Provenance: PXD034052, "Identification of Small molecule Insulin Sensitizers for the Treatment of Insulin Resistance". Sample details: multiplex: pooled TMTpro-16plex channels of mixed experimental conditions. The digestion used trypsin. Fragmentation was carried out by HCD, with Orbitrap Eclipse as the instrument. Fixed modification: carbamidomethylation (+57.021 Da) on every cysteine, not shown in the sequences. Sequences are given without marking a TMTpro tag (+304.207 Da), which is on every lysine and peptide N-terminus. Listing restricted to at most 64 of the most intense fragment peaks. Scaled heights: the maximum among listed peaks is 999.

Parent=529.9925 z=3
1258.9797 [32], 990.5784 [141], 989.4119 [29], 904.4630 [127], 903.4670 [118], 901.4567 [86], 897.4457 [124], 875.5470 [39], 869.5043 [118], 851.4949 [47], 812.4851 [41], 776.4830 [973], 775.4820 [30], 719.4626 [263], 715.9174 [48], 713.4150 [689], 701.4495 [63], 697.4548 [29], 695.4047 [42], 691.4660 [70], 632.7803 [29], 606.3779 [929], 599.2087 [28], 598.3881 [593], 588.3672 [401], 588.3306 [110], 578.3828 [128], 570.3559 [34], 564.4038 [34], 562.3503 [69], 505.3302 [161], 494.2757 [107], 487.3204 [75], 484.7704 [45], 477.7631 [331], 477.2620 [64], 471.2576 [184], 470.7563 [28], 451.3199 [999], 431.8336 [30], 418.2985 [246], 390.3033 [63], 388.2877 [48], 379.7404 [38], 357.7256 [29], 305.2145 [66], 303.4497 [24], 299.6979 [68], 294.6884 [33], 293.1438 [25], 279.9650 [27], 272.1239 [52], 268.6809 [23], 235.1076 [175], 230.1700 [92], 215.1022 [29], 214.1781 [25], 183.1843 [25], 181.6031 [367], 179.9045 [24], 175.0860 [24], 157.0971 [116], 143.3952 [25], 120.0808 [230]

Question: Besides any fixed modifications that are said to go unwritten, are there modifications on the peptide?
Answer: Negative.

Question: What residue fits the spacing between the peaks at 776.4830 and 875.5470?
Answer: The gap equals 99.0640 and corresponds to valine (V), which has a residue mass of 99.0684.

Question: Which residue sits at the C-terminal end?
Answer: Lysine, K.

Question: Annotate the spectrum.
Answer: 451.3199 (y1); 598.3881 (y2); 299.6979 (y2^2); 713.4150 (y3); 812.4851 (y4); 869.5043 (y5); 418.2985 (b1); 505.3302 (b2); 606.3779 (b3); 719.4626 (b4); 776.4830 (b5); 875.5470 (b6); 990.5784 (b7); 695.4047 (y3-H2O); 851.4949 (y5-H2O); 487.3204 (b2-H2O); 588.3672 (b3-H2O); 701.4495 (b4-H2O); 390.3033 (a1); 578.3828 (a3); 691.4660 (a4); 157.0971 (GV internal); 215.1022 (VD internal); 272.1239 (GVD internal); 120.0808 (immonium F); 305.2145 (cleaved tag)

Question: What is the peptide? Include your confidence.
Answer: ISTIGVDFK (99%)

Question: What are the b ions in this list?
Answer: b1, b2, b3, b4, b5, b6 and b7.

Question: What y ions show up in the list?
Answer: y1, y2, y3, y4 and y5.

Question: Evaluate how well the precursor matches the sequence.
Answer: The mass error is +1.7 ppm, as the calculated m/z is 529.9916.

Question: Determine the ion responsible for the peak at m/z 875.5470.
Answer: m/z 875.5470 is labelled b6, which refers to the first 6 residues (ISTIGV), charge 1+.